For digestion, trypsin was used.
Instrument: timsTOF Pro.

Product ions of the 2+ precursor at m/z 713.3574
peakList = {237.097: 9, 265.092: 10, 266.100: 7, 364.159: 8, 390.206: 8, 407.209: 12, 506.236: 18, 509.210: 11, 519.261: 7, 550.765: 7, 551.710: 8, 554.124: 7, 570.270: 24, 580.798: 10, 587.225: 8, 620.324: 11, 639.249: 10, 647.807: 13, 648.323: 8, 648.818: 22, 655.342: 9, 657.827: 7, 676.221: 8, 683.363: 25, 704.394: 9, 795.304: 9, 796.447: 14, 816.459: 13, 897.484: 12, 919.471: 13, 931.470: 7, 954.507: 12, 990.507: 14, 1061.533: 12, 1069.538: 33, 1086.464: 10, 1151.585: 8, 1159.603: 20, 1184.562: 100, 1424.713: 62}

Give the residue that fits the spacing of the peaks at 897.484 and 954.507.
That is a gap of 57.023, so it matches glycine (G) (residue mass 57.021).

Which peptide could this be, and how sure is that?
IQDDGTLLYTMR 99%

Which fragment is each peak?
y_6-NH3++ 390.206, y_3 407.209, y_4 570.270, y_11-H2O++ 647.807, y_5 683.363, y_6 796.447, y_7 897.484, y_8 954.507, y_9 1069.538, y_10 1184.562

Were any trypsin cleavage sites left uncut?
No missed sites.

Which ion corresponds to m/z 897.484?
At m/z 897.484: y_7, corresponding to the last 7 residues (TLLYTMR), charge 1+.